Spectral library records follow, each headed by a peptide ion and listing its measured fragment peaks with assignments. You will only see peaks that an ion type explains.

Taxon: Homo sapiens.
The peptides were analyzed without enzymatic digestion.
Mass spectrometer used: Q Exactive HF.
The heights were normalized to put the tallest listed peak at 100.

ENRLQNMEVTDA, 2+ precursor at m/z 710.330
```
1015.459[100] "b8"
217.082[76] "internal TD"
205.081[40] "y2"
1114.526[37] "b9"
306.128[34] "y3"
886.420[27] "b7"
102.055[26] "a1"
641.336[24] "b5"
189.087[23] "internal TD-CO"
755.376[22] "b6"
201.123[21] "internal VT"
104.053[20] "imm M"
1086.538[18] "a9"
858.418[16] "a7"
508.234[13] "b8^2"
187.070[13] "y2-H2O"
997.451[11] "b8-H2O"
400.194[11] "b3"
499.726[10] "b8-NH3^2"
261.090[10] "internal ME"
```
Probability correct: 99%

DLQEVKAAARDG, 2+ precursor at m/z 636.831
```
688.377[100] "y7"
560.280[73] "y6"
916.492[64] "y9"
201.124[63] "a2"
787.446[60] "y8"
101.072[53] "imm Q"
486.219[48] "b4"
357.176[39] "b3"
258.109[36] "internal QE"
229.119[35] "b2"
522.778[30] "y10^2"
489.243[29] "y5"
513.774[26] "y10-H2O^2"
628.327[25] "precursor-NH3^2"
579.325[24] "y11^2"
472.218[21] "y5-NH3"
1044.536[19] "y10"
```
Probability correct: 99%